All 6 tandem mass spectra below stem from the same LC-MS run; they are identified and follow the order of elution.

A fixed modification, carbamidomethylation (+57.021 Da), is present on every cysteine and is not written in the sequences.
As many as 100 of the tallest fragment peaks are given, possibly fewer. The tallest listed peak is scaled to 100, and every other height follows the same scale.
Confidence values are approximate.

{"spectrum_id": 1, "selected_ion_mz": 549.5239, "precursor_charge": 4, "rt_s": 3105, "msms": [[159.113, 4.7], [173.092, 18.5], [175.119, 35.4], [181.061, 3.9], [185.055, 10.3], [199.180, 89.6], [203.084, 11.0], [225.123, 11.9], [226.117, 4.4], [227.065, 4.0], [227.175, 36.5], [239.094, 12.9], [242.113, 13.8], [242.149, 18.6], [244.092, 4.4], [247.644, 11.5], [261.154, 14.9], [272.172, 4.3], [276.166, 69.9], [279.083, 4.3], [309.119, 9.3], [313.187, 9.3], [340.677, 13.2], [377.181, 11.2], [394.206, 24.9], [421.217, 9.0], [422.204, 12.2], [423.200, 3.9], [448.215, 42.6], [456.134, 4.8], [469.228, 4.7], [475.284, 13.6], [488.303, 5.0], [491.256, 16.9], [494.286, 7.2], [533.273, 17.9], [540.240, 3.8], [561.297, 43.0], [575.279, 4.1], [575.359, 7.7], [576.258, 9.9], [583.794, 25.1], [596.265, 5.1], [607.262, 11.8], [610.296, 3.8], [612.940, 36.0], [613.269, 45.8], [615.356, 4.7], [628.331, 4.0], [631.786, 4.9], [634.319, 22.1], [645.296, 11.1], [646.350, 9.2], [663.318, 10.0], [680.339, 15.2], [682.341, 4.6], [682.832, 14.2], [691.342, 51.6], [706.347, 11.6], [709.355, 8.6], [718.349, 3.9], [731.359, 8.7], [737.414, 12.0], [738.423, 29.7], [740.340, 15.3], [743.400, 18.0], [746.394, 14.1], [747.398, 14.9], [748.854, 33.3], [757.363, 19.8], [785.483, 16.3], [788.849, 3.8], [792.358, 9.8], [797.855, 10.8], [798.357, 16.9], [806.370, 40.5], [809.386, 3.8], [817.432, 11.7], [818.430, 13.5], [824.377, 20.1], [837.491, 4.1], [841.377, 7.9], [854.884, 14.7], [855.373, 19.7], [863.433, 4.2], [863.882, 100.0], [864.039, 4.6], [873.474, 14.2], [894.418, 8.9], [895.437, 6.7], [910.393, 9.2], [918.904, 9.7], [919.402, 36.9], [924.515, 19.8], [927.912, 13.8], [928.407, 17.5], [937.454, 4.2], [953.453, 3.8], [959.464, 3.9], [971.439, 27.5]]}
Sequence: LILQDDDNTTKQEGEYRR selected as M+1
Posterior probability: 99%
Molecular formula: C91H148N28O35
Calculated monoisotopic mass: 2193.0662 Da
Backbone bonds with an ion: 14 of 17
From protein: PLXNA (MEDL_1020, A0A8S3PQ76)
Location: 1154-1171
Observed mass: 2194.066 Da (M+1 peak)
Annotation: 175.119 (y(1)) | 494.286 (y(3)) | 247.644 (y(3) 2+) | 680.339 (y(5)) | 340.677 (y(5) 2+) | 809.386 (y(6)) | 937.454 (y(7)) | 469.228 (y(7) 2+) | 533.273 (y(8) 2+) | 583.794 (y(9) 2+) | 634.319 (y(10) 2+) | 691.342 (y(11) 2+) | 748.854 (y(12) 2+) | 806.370 (y(13) 2+) | 863.882 (y(14) 2+) | 576.258 (y(14) 3+) | 927.912 (y(15) 2+) | 227.175 (b(2)) | 663.318 (y(5)-NH3) | 792.358 (y(6)-NH3) | 575.279 (y(9)-NH3 2+) | 682.341 (y(11)-H2O 2+) | 682.832 (y(11)-NH3 2+) | 740.340 (y(12)-NH3 2+) | 797.855 (y(13)-NH3 2+) | 854.884 (y(14)-H2O 2+) | 855.373 (y(14)-NH3 2+) | 918.904 (y(15)-H2O 2+) | 919.402 (y(15)-NH3 2+) | 199.180 (a(2)) | 242.149 (internal LQ) | 244.092 (internal QD) | 798.357 (y(13)-NH3 2+ isotope) | 928.407 (y(15) 2+ isotope)

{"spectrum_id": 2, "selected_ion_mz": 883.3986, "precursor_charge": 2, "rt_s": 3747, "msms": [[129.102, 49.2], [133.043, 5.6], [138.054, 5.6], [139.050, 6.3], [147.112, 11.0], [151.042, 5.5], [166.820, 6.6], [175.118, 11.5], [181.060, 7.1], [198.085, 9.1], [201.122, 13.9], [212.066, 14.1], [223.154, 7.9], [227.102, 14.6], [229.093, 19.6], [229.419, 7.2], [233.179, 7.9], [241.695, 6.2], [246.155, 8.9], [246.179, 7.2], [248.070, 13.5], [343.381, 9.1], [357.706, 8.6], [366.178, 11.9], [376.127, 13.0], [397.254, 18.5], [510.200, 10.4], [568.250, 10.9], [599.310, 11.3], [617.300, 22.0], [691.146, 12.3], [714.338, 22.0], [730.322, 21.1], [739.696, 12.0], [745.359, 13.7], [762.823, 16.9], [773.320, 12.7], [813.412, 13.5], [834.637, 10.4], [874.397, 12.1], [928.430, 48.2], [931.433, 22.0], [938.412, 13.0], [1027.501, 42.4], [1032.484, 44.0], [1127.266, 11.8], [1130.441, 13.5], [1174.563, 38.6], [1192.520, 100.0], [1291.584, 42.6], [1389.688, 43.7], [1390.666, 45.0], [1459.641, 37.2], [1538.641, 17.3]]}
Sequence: NNM[Oxidation]GGTFVDVDSDHIK selected as M+1
Posterior probability: 99%
Molecular formula: C73H113N21O28S
Calculated monoisotopic mass: 1763.7785 Da
Backbone bonds with an ion: 10 of 15
From protein: Methyltransferase FkbM domain-containing protein (MEDL_57138, A0A8S3URS7)
Location: 205-220
Observed mass: 1764.783 Da (M+1 peak)
Annotation: 147.112 (y(1)) | 397.254 (y(3)) | 599.310 (y(5)) | 714.338 (y(6)) | 813.412 (y(7)) | 928.430 (y(8)) | 1027.501 (y(9)) | 1174.563 (y(10)) | 229.093 (b(2)) | 376.127 (b(3)) | 129.102 (y(1)-H2O) | 212.066 (b(2)-NH3) | 366.178 (internal DHI)

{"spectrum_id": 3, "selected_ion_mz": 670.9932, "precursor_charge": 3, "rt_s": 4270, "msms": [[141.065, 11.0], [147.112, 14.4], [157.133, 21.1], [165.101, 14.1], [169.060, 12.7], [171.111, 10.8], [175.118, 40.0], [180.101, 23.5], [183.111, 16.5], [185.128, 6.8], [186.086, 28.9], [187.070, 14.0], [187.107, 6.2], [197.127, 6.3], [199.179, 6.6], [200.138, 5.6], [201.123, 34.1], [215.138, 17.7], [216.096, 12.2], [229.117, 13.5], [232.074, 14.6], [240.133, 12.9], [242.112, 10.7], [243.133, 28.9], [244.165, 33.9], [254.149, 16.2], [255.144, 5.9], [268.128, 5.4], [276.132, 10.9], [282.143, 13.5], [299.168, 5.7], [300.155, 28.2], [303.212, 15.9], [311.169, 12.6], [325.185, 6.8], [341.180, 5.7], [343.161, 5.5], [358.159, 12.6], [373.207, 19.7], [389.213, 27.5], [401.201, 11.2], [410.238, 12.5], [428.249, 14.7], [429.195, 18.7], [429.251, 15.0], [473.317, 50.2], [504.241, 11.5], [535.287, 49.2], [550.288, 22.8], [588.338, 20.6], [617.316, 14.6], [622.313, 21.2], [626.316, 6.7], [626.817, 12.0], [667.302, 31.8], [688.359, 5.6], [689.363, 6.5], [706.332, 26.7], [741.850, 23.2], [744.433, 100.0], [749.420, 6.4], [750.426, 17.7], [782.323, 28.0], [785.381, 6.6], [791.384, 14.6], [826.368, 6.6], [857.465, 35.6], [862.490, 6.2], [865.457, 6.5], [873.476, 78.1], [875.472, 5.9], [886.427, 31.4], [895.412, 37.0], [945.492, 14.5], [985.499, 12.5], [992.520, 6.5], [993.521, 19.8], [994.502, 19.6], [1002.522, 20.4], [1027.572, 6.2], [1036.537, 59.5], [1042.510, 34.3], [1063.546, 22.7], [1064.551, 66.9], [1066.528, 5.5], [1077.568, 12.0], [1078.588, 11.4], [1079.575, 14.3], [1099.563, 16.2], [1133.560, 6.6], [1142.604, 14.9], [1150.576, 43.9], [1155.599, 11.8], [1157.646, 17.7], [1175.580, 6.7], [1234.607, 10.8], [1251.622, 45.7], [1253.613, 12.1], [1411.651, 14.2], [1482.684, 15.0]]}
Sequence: ADIEVACTNYEGVDAVKR selected as M+1
Posterior probability: 99%
Molecular formula: C84H136N24O31S
Calculated monoisotopic mass: 2008.9524 Da
Backbone bonds with an ion: 14 of 17
From protein: Eukaryotic translation initiation factor 2 subunit 1 (MEDL_47404, A0A8S3TTB9)
Location: 172-189
Observed mass: 2009.958 Da (M+1 peak)
Annotation: 175.118 (y(1)) | 303.212 (y(2)) | 473.317 (y(4)) | 588.338 (y(5)) | 744.433 (y(7)) | 873.476 (y(8)) | 1036.537 (y(9)) | 1150.576 (y(10)) | 1251.622 (y(11)) | 626.316 (y(11) 2+) | 1411.651 (y(12)) | 706.332 (y(12) 2+) | 1482.684 (y(13)) | 741.850 (y(13) 2+) | 791.384 (y(14) 2+) | 187.070 (b(2)) | 300.155 (b(3)) | 429.195 (b(4)) | 1133.560 (y(10)-NH3) | 1234.607 (y(11)-NH3) | 617.316 (y(11)-H2O 2+) | 169.060 (b(2)-H2O) | 282.143 (b(3)-H2O) | 401.201 (a(4)) | 343.161 (internal GVDA) | 358.159 (internal DIE) | 626.817 (y(11) 2+ isotope)

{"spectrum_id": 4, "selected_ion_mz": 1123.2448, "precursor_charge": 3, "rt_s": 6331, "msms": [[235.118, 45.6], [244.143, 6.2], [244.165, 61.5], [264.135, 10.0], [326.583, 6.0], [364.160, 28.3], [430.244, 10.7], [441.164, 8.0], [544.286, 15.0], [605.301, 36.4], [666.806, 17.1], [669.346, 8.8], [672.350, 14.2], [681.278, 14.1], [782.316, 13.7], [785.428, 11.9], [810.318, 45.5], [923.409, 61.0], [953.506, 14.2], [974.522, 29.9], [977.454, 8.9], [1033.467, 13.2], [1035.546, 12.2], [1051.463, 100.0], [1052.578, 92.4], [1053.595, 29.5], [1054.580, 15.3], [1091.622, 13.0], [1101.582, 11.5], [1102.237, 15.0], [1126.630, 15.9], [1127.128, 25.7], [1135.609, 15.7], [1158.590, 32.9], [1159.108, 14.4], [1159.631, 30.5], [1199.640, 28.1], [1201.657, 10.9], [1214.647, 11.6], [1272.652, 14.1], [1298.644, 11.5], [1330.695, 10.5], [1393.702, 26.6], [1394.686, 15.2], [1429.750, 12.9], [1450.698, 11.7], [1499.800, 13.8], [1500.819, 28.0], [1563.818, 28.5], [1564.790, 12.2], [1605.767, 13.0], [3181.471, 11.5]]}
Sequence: STEEPHELQPTTVVGVVGIGHM[Oxidation]PGIIQNWPK selected as M+1
Posterior probability: 90%
Molecular formula: C150H236N40O46S
Calculated monoisotopic mass: 3365.7078 Da
Backbone bonds with an ion: 14 of 30
From protein: TraB domain-containing protein (MEDL_27325, A0A8S3RWN0)
Location: 279-309
Observed mass: 3366.713 Da (M+1 peak)
Annotation: 244.165 (y(2)) | 430.244 (y(3)) | 544.286 (y(4)) | 672.350 (y(5)) | 785.428 (y(6)) | 1052.578 (y(9)) | 1199.640 (y(10)) | 1393.702 (y(12)) | 1563.818 (y(14)) | 681.278 (b(6)) | 810.318 (b(7)) | 923.409 (b(8)) | 1051.463 (b(9)) | 1605.767 (b(15)) | 264.135 (y(4)-NH3 2+) | 1035.546 (y(9)-NH3) | 1499.800 (y(14)-CH4SO) | 1101.582 (y(21)-NH3 2+) | 1033.467 (b(9)-H2O) | 666.806 (b(12)-H2O 2+) | 235.118 (internal PH) | 364.160 (internal EPH) | 605.301 (internal PHELQ)

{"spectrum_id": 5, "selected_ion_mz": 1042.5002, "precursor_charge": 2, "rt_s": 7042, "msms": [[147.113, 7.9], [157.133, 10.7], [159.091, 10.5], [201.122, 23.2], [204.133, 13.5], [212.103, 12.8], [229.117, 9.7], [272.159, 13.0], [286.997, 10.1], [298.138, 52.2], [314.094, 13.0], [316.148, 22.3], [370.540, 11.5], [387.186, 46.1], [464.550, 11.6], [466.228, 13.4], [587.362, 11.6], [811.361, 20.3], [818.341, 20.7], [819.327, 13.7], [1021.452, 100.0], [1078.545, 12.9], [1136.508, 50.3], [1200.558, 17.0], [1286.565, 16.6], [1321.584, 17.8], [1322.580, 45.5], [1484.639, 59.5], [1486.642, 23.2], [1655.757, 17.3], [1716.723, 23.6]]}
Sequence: LDSLAVYWNPNSEQFDGK selected as M+1
Posterior probability: 90%
Molecular formula: C94H135N23O31
Calculated monoisotopic mass: 2081.9694 Da
Backbone bonds with an ion: 8 of 17
From protein: VPS13A_C (MEDL_35126, A0A8S3ST88)
Location: 245-262
Observed mass: 2082.986 Da (M+1 peak)
Annotation: 147.113 (y(1)) | 204.133 (y(2)) | 466.228 (y(4)) | 1021.452 (y(9)) | 1321.584 (y(11)) | 1484.639 (y(12)) | 229.117 (b(2)) | 316.148 (b(3)) | 298.138 (b(3)-H2O) | 201.122 (a(2)) | 212.103 (internal NP) | 272.159 (internal SLA) | 387.186 (internal DSLA) | 159.091 (immonium W) | 1322.580 (y(11) isotope)

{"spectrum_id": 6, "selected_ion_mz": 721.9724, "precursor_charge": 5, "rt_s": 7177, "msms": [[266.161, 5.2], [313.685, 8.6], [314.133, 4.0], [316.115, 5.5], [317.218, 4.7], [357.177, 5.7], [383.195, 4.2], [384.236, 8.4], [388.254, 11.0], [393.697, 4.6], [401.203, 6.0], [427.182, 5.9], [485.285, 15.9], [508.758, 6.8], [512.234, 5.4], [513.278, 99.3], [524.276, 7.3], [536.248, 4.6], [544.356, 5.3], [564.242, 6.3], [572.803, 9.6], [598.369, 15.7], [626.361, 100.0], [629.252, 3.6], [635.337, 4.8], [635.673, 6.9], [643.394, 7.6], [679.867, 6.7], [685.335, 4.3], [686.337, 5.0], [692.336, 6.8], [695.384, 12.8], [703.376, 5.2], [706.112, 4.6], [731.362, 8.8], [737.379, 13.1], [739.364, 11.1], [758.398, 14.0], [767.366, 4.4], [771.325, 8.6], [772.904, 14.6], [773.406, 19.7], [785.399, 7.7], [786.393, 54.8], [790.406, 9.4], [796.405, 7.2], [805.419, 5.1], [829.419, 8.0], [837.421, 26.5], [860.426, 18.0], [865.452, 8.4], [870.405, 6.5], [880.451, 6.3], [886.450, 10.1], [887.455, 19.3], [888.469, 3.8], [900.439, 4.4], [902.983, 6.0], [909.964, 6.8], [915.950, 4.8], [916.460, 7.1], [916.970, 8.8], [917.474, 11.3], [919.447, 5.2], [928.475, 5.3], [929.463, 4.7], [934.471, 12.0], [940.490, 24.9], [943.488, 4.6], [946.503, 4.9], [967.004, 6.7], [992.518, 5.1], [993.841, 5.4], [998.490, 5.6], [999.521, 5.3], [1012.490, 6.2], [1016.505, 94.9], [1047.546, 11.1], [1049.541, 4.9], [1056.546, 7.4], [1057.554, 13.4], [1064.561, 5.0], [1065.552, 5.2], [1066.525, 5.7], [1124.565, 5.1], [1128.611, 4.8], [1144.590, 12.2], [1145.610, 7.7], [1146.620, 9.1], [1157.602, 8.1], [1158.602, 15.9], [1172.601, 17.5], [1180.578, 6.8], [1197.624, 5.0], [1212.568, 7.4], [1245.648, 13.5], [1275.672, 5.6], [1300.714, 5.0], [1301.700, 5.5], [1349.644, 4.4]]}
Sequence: RLNELCPEAEHKLEIVEADLTKPESWEAAVK selected as M+1
Posterior probability: 99%
Molecular formula: C158H254N42O52S
Calculated monoisotopic mass: 3603.8243 Da
Backbone bonds with an ion: 22 of 30
From protein: NAD-dependent epimerase/dehydratase domain-containing protein (MEDL_32712, A0A8S3SEA7)
Location: 49-79
Observed mass: 3604.826 Da (M+1 peak)
Annotation: 317.218 (y(3)) | 388.254 (y(4)) | 703.376 (y(6)) | 790.406 (y(7)) | 919.447 (y(8)) | 1016.505 (y(9)) | 508.758 (y(9) 2+) | 1144.590 (y(10)) | 572.803 (y(10) 2+) | 1245.648 (y(11)) | 679.867 (y(12) 2+) | 737.379 (y(13) 2+) | 772.904 (y(14) 2+) | 837.421 (y(15) 2+) | 943.488 (y(17) 2+) | 1064.561 (y(19) 2+) | 1128.611 (y(20) 2+) | 940.490 (y(25) 3+) | 993.841 (y(26) 3+) | 384.236 (b(3)) | 513.278 (b(4)) | 626.361 (b(5)) | 313.685 (b(5) 2+) | 786.393 (b(6)) | 393.697 (b(6) 2+) | 1012.490 (b(8)) | 1212.568 (b(10)) | 739.364 (b(12) 2+) | 860.426 (b(14) 2+) | 916.970 (b(15) 2+) | 998.490 (y(9)-H2O) | 485.285 (a(4)) | 598.369 (a(5)) | 758.398 (a(6)) | 266.161 (internal HK) | 314.133 (internal PES) | 316.115 (internal EAD) | 357.177 (internal LNE) | 401.203 (internal ADLT) | 427.182 (internal PEAE) | 564.242 (internal PEAEH) | 629.252 (internal PESWE) | 692.336 (internal PEAEHK) | 773.406 (y(14) 2+ isotope) | 917.474 (b(15) 2+ isotope)

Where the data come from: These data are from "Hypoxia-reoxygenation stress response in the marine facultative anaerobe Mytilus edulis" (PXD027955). Sample organism: Mytilus edulis. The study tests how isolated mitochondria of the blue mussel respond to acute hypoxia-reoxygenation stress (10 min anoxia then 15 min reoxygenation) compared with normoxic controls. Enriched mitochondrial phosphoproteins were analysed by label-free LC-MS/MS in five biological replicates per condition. The digest was prepared with trypsin. Instrument for these spectra: Q Exactive.